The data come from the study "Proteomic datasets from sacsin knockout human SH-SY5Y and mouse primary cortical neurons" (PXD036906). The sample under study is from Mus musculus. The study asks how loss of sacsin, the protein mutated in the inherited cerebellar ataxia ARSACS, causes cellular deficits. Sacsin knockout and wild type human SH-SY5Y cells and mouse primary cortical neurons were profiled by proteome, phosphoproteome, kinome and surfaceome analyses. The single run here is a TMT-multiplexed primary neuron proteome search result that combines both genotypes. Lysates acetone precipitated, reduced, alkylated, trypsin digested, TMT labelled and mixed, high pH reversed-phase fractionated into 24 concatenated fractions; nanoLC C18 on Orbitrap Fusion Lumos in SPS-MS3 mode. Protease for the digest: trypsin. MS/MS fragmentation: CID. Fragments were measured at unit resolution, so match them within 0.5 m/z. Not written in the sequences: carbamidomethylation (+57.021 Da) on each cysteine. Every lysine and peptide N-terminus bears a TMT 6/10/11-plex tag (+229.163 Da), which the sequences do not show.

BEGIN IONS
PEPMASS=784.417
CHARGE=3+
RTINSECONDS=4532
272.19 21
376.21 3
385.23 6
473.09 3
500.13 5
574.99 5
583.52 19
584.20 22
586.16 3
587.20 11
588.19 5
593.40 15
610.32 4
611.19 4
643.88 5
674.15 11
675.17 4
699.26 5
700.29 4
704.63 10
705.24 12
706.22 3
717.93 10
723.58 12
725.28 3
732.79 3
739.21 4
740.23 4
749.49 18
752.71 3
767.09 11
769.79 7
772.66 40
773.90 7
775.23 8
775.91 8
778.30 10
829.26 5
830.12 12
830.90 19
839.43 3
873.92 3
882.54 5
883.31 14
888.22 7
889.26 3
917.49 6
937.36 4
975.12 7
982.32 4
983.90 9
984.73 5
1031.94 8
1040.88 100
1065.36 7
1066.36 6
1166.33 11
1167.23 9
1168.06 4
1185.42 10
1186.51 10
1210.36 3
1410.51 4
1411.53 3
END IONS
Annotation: 272.19 is y(2); 385.23 is y(3); 500.13 is y(4); 587.20 is y(5); 674.15 is y(6); 888.22 is y(8); 1185.42 is y(11); 593.40 is y(11)^2; 643.88 is y(12)^2; 473.09 is b(3); 937.36 is b(7); 1065.36 is b(8); 1166.33 is b(9); 839.43 is b(14)^2; 883.31 is b(15)^2; 983.90 is b(17)^2; 1040.88 is b(18)^2; 723.58 is b(12)-H2O^2; 873.92 is b(15)-H2O^2; 917.49 is b(16)-H2O^2; 584.20 is b(4)-H2O or y(11)-H2O^2; 749.49 is y(14)-H2O^2 or b(5); 830.90 is b(14)-H2O^2 or b(14)-NH3^2; 778.30 is precursor-H2O^3; 588.19 is y(5) iso1; 675.17 is y(6) iso1; 889.26 is y(8) iso1; 1066.36 is b(8) iso1; 1167.23 is b(9) iso1
Best match: ATAEFSTQTPSLTLSSDIPR
Chance of being right: 99%
Mods: only the fixed ones | Formula: C99[13C]4H168N25[15N]O36 | Theoretical neutral mass: 2350.2219 Da | Bond coverage: 10 of 19 | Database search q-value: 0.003 | Species: Mus musculus | Order taken from the database: A1-A3, E4-T7, P10-L12, T13-L14, P19-R20